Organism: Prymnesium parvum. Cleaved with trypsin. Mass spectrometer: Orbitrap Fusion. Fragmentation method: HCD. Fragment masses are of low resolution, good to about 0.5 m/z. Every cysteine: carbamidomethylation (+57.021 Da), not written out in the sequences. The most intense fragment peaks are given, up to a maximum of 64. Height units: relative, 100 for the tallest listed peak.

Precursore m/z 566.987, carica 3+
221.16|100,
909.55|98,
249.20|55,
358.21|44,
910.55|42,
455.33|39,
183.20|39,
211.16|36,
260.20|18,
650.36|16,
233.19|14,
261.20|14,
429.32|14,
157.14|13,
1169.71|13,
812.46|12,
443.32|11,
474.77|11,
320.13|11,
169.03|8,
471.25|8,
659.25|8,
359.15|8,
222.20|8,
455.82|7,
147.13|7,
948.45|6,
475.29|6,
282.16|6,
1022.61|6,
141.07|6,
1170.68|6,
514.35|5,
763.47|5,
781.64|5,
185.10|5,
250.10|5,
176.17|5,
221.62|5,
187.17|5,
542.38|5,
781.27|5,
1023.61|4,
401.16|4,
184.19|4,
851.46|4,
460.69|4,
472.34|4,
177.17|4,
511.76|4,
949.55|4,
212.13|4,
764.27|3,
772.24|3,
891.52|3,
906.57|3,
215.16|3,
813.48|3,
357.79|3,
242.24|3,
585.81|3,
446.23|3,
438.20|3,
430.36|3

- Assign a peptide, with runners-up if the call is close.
  TFAPIFIPPSRPDLK (99%)

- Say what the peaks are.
  a2	221.16
y8	909.55
b2	249.20
y6²⁺ or y3-NH3	358.21
y8+i	910.55
y8²⁺	455.33
y2	260.20
y10	1169.71
y7	812.46
b3	320.13
y1	147.13
y9	1022.61
y10+i	1170.68
y9+i	1023.61
y9²⁺	511.76
y8-H2O	891.52
y7+i	813.48
y2-H2O	242.24

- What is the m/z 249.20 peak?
  The ion observed at m/z 249.20 is b2. It represents the first 2 residues (TF), charge 1+.

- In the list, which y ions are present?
  y1, y2, y7, y8, y9 and y10.

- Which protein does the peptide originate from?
  Uncharacterized protein (AB1Y20_015074, A0AB34K0B6), residues 293 to 307.

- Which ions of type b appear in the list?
  b2 and b3.